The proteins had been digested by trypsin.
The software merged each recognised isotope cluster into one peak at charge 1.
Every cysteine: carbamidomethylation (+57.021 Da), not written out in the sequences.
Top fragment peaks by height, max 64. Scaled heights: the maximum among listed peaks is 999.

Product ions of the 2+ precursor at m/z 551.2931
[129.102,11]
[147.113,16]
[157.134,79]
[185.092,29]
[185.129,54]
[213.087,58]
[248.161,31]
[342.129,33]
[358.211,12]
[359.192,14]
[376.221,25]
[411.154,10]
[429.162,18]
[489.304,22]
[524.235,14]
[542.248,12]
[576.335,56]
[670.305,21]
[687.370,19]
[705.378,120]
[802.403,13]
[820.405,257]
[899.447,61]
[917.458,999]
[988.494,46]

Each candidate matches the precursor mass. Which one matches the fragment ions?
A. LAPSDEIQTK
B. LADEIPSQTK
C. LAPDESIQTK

C = LAPDESIQTK. Matched ions (b and y): 8 for A, 6 for B and 10 for C.

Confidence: 0.99
Peak assignments:
ion	m/z
y1	147.113
y2	248.161
y3	376.221
y4	489.304
y5	576.335
y6	705.378
y7	820.405
y8	917.458
y9	988.494
b2	185.129
y1-H2O	129.102
y3-H2O	358.211
y3-NH3	359.192
y6-H2O	687.370
y8-H2O	899.447
a2	157.134
int. PD-CO	185.092
int. PD	213.087
int. PDE	342.129
int. PDES	429.162
int. PDESI	542.248
int. PDESIQ	670.305